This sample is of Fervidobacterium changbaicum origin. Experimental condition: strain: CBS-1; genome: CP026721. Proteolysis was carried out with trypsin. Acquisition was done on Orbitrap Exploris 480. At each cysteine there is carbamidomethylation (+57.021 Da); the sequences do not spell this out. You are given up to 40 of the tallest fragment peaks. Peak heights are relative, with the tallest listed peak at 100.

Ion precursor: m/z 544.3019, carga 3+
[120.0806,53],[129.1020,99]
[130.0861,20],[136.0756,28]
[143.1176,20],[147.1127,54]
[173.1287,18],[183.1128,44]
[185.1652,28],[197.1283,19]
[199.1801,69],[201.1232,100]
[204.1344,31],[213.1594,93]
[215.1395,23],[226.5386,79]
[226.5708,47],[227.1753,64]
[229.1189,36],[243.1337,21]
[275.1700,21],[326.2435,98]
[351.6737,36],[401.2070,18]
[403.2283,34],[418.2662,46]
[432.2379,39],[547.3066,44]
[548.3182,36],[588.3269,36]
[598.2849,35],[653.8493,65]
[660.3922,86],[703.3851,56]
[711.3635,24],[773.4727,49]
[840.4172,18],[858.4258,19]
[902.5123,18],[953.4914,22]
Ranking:
- EQKTEIEILETGLK - 0.90
Theoretical neutral mass: 1629.8825 Da; Share of listed intensity explained: 36%; Source protein: ATP synthase subunit beta (atpD, A0ABX5QTU6); Taxon: Fervidobacterium changbaicum
Annotation: 201.1232 = y(4)-NH3++, 129.1020 = y(1)-H2O, 660.3922 = y(6), 147.1127 = y(1), 773.4727 = y(7), 418.2662 = y(4), 547.3066 = y(5), 598.2849 = b(5)-H2O, 711.3635 = b(6)-H2O, 953.4914 = b(8)-H2O, 130.0861 = y(1)-NH3, 858.4258 = b(7), 840.4172 = b(7)-H2O, 902.5123 = y(8)